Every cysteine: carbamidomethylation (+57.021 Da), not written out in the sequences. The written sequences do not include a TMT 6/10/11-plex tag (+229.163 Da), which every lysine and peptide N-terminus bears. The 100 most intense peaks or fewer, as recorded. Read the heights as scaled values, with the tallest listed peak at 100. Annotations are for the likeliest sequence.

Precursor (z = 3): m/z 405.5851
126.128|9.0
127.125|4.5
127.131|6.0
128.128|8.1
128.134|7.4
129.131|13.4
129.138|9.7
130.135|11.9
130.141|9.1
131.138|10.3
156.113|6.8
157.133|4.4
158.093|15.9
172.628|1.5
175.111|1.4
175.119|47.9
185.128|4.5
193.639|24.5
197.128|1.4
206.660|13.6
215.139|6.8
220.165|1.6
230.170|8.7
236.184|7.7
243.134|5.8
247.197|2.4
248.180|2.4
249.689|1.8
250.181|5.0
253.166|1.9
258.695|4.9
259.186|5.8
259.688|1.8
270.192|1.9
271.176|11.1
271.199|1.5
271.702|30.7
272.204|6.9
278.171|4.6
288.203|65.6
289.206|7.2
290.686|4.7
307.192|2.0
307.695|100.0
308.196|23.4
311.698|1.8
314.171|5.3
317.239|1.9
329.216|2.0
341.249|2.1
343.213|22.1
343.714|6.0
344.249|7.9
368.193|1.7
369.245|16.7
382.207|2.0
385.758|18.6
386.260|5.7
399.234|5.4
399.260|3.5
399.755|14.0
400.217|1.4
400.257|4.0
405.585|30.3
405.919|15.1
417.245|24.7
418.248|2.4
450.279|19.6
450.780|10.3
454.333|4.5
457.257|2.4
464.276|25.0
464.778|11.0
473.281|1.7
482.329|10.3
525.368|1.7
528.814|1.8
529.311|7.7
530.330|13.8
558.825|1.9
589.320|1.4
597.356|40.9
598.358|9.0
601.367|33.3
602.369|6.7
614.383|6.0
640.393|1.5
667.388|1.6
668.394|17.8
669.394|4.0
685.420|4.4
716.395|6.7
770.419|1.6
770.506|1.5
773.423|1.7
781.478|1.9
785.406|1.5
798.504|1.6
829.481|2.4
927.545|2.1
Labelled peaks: 175.119 -> y1, 288.203 -> y2, 417.245 -> y3, 530.330 -> y4, 601.367 -> y5, 716.395 -> y6, 829.481 -> y7, 193.639 -> b1++, 250.181 -> b2++, 614.383 -> b3, 307.695 -> b3++, 685.420 -> b4, 343.213 -> b4++, 798.504 -> b5, 399.755 -> b5++, 927.545 -> b6, 464.276 -> b6++, 158.093 -> y1-NH3, 270.192 -> y2-H2O, 271.176 -> y2-NH3, 399.234 -> y3-H2O, 400.217 -> y3-NH3, 482.329 -> b2-NH3, 597.356 -> b3-NH3, 668.394 -> b4-NH3, 781.478 -> b5-NH3, 770.506 -> a5, 405.585 -> precursor+++, 157.133 -> int AL-CO, 185.128 -> int AL, 215.139 -> int LE-CO, 243.134 -> int LE, 314.171 -> int ALE, 230.170 -> tag ion, 126.128 -> reporter, 127.125 -> reporter, 127.131 -> reporter, 128.128 -> reporter, 128.134 -> reporter, 129.131 -> reporter, 129.138 -> reporter, 130.135 -> reporter, 130.141 -> reporter, 131.138 -> reporter, 289.206 -> y2 isotope, 308.196 -> b3++ isotope, 343.714 -> b4++ isotope, 400.257 -> b5++ isotope, 405.919 -> precursor+++ isotope, 418.248 -> y3 isotope, 464.778 -> b6++ isotope, 598.358 -> b3-NH3 isotope, 602.369 -> y5 isotope, 669.394 -> b4-NH3 isotope
Suggested sequence: RLDALELR (0.99)
PTMs: only the fixed ones
Elemental formula: C50[13C]4H96N15[15N]O15
Taxon: Homo sapiens
Precursor neutral mass: 1213.733 Da
Order taken from the database: none

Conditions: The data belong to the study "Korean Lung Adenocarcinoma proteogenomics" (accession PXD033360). organism=Homo sapiens. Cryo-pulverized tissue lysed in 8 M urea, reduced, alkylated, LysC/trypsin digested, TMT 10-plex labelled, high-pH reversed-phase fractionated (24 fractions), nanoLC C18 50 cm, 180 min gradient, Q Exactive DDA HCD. The sample: material: lung tissue; clinical group: never-smoker lung adenocarcinoma without EGFR or ALK alteration; extract: tryptic peptides, high-pH reversed-phase fraction, global proteome; fraction: 23. Digested with trypsin. Instrument and fragmentation method: Q Exactive, HCD.